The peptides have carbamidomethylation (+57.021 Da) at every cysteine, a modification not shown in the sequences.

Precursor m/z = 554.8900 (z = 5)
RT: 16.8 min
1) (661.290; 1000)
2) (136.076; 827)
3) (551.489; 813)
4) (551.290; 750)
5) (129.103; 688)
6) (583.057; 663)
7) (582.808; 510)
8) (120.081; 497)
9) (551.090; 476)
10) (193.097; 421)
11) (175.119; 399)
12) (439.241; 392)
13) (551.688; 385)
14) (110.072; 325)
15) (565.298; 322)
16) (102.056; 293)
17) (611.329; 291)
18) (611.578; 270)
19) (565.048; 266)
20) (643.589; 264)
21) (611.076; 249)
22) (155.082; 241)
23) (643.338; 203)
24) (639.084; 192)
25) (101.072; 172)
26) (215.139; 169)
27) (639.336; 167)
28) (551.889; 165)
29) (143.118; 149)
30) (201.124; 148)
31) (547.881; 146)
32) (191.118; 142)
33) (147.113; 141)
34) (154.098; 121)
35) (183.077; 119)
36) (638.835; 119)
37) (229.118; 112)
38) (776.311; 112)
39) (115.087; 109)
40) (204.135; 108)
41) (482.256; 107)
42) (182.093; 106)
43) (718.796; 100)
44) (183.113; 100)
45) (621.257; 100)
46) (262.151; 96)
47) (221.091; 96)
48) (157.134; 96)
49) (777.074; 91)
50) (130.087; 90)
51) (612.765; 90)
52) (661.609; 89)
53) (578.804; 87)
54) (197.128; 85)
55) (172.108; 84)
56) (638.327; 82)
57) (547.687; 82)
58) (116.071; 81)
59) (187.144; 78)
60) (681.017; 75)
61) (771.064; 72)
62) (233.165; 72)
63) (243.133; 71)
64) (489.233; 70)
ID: QAELAAQKAREEEERAKREELER selected as M+1
Match confidence: 55%
Peak identities: a1 = 101.07; immonium E = 102.06; a2 = 172.11; y1 = 175.12; b2-H2O = 182.09; b2-NH3 = 183.08; y10+++ = 439.24; y11+++ = 482.26; parent-H2O^5 = 551.09; parent-NH3^5 = 551.29; parent-NH3^5 isotope = 551.49; parent-NH3^5 2nd isotope = 551.69; parent-NH3^5 3rd isotope = 551.89

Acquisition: Sample: Homo sapiens. Sample conditions: material: peripheral blood mononuclear cells; treatment: inflammatory stimulation; extract: nuclear proteins; method: Q Exactive LC-MS/MS. The protease here was trypsin. The method of fragmentation was HCD.